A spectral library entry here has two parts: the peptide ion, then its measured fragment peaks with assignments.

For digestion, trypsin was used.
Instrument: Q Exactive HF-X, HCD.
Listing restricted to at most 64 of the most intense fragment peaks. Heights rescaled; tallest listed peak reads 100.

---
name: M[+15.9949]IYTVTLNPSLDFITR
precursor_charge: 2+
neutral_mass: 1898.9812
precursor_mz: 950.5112
ions:
  120.083: 20  # immonium F
  129.104: 6
  136.078: 16  # immonium Y
  141.104: 7
  147.115: 6
  159.094: 8
  169.100: 11
  169.135: 12
  175.121: 17  # y1
  197.131: 7  # b2-CH4SO
  199.184: 10
  201.125: 11  # TV internal
  227.178: 7
  233.135: 65  # a2
  246.159: 28
  247.113: 7
  252.136: 6
  261.130: 52  # b2
  270.148: 7
  270.185: 10
  276.169: 8  # y2
  300.914: 10
  300.958: 12
  344.148: 17
  360.197: 10  # b3-CH4SO
  389.256: 8  # y3
  417.190: 8
  424.195: 49  # b3
  443.234: 10
  465.239: 8  # YTVT internal
  507.234: 39  # b4-H2O
  525.245: 17  # b4
  536.326: 21  # y4
  578.308: 9
  606.302: 20  # b5-H2O
  651.355: 15  # y5
  707.354: 12  # b6-H2O
  721.888: 9
  722.391: 10
  814.422: 11
  820.433: 6
  837.794: 85
  838.126: 53
  838.449: 10  # b7
  901.449: 24
  948.527: 100  # y8
  972.495: 24
  1062.570: 66  # y9
  1081.080: 8
  1109.583: 11
  1119.569: 18
  1120.557: 9
  1133.618: 15
  1134.104: 10
  1175.660: 28  # y10
  1176.647: 12
  1207.670: 11
  1256.184: 23
  1276.704: 88  # y11
  1375.774: 28  # y12
  1388.742: 20
  1442.769: 9
  1476.823: 31  # y13
  1639.894: 23  # y14
P(correct): 99%

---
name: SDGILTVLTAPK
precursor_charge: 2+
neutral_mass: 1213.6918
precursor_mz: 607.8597
ions:
  110.073: 5
  115.052: 4
  120.082: 5
  129.104: 9  # y1-H2O
  136.078: 5
  143.120: 27  # GI-CO internal
  147.115: 9  # y1
  157.063: 13
  161.094: 6
  171.115: 6  # GI internal
  171.151: 34
  173.131: 5  # TV-CO internal
  175.074: 12  # a2
  175.121: 6
  189.089: 4
  199.147: 29
  199.179: 4
  201.126: 10  # TV internal
  203.069: 30  # b2
  215.141: 6  # LT internal
  226.158: 6  # y2-H2O
  242.080: 4  # b3-H2O
  244.169: 38  # y2
  254.153: 4
  260.091: 90  # b3
  286.107: 5
  286.143: 11  # DGI internal
  296.200: 5  # LTV-H2O internal
  300.925: 5
  304.117: 11
  309.160: 11
  314.211: 4  # LTV internal
  315.207: 18  # y3
  327.170: 38
  345.181: 50  # a4
  355.163: 8  # b4-H2O
  367.238: 4
  369.206: 4
  373.176: 24  # b4
  385.209: 5
  392.168: 4
  416.256: 15  # y4
  417.204: 4
  450.280: 7
  458.263: 7
  468.295: 10
  470.252: 7
  508.279: 4
  529.341: 17  # y5
  530.297: 4
  563.361: 5
  581.374: 9
  599.390: 4
  617.323: 15
  628.411: 22  # y6
  685.344: 21
  729.460: 63  # y7
  731.408: 4
  801.448: 10
  824.537: 6  # y8-H2O
  842.545: 100  # y8
  916.474: 16
  1012.652: 15  # y10
  1015.545: 22
P(correct): 99%

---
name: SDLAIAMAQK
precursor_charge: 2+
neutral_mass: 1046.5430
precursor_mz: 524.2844
ions:
  101.072: 9  # immonium Q
  104.055: 8  # immonium M
  110.073: 15
  120.082: 21
  129.104: 40  # y1-H2O
  130.088: 14  # y1-NH3
  136.077: 13
  147.115: 24  # y1
  157.063: 18
  157.135: 17
  173.131: 20
  175.073: 15  # a2
  175.121: 14
  183.151: 21
  185.094: 22
  185.131: 17
  185.167: 96
  200.141: 17
  201.126: 24
  203.069: 32  # b2
  203.088: 8
  211.147: 12
  213.090: 53
  213.162: 41
  256.169: 8  # AIA internal
  257.166: 8  # y2-H2O
  258.147: 15  # y2-NH3
  262.154: 58
  270.148: 9
  274.127: 8  # AMA internal
  275.175: 16  # y2
  282.185: 24
  300.195: 23
  316.154: 65  # b3
  326.175: 11
  341.186: 8
  346.213: 27  # y3
  348.191: 8
  355.129: 10
  361.202: 26
  369.180: 8  # b4-H2O
  387.192: 28  # b4
  458.244: 8
  464.216: 14
  467.244: 18
  477.255: 22  # y4
  484.307: 8
  511.256: 14
  535.254: 57
  548.293: 67  # y5
  626.370: 19
  634.323: 53
  661.378: 66  # y6
  721.396: 61
  732.417: 65  # y7
  747.408: 18
  755.465: 9
  820.422: 11
  834.442: 100
  836.431: 27
  838.451: 38
  845.508: 13  # y8
  868.547: 7
  933.480: 10
P(correct): 99%

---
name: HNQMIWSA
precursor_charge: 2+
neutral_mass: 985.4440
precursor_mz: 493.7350
ions:
  104.054: 13  # immonium M
  110.073: 45  # immonium H
  120.082: 35
  129.104: 53
  130.067: 87
  130.088: 23
  136.078: 38
  147.115: 42
  157.136: 12
  159.079: 18  # y2-H2O
  159.093: 100  # immonium W
  175.121: 12
  177.089: 69  # y2
  185.131: 16
  185.167: 9
  187.089: 22
  199.183: 48
  209.106: 29
  215.142: 9
  221.131: 14
  223.111: 22
  227.178: 16
  243.112: 10
  244.216: 10
  251.106: 12
  252.112: 34  # b2
  257.094: 8
  260.200: 30
  274.122: 16
  285.159: 11
  300.936: 9
  322.145: 26
  322.192: 38
  324.133: 22
  346.143: 11
  362.161: 15  # b3-H2O
  373.285: 9
  374.153: 14  # NQM internal
  380.172: 38  # b3
  423.203: 12
  444.323: 15
  483.219: 11  # a4
  508.254: 10
  509.262: 10
  511.214: 71  # b4
  575.325: 8
  596.306: 22  # a5
  607.272: 9  # b5-NH3
  607.388: 8
  608.391: 8
  624.300: 83  # b5
  639.281: 15
  640.284: 19
  694.422: 11
  695.428: 22
  710.329: 11
  711.322: 15
  723.396: 13
  738.388: 10
  759.444: 45
  782.382: 9  # a6
  810.379: 15  # b6
  857.432: 9
  872.534: 12
P(correct): 95%